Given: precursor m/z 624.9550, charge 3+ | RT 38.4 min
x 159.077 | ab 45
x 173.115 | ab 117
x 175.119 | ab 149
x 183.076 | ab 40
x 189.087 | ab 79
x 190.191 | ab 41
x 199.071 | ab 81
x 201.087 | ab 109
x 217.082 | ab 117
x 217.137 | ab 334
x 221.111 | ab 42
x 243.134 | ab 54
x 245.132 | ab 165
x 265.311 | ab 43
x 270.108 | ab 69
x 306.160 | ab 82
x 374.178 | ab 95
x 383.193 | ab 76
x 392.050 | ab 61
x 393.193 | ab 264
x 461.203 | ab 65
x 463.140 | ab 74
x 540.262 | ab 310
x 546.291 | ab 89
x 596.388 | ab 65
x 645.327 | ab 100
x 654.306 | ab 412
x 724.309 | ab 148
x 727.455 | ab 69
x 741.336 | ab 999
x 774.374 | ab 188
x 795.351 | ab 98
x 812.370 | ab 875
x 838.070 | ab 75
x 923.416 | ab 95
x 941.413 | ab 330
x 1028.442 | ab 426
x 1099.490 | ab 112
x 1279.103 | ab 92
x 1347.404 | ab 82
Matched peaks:
ion	m/z
y1 +R	175.119
y2 +M	306.160
y3 +S	393.193
y4 +F	540.262
y5 +N	654.306
y6 +S	741.336
y7 +A	812.370
y8 +E	941.413
y9 +S	1028.442
y10 +A	1099.490
b2 +ML	245.132
b3 +E	374.178
b4 +S	461.203
b6 +LA	645.327
b7 +E	774.374
y6-NH3	724.309
y7-NH3	795.351
y8-H2O	923.416
a2	217.137
internal AS	159.077
internal AE-H2O	183.076
internal ES-CO	189.087
internal ES-H2O	199.071
internal AE	201.087
internal ES	217.082
internal LE	243.134
Possible peptides:
1. MLESLAEASEASNFSMR | 0.99
Modifications: none; Formula: C77H125N21O29S2; Precursor mass error: +2.0 ppm; Explained intensity: 85%; Neutral mass: 1871.843 Da; Specificity: one end was not made by the enzyme

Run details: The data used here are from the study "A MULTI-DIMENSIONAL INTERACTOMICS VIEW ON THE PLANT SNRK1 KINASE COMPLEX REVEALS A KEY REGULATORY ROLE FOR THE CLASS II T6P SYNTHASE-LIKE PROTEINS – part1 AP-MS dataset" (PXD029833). The sample under study is from Arabidopsis thaliana. For digestion, trypsin was used.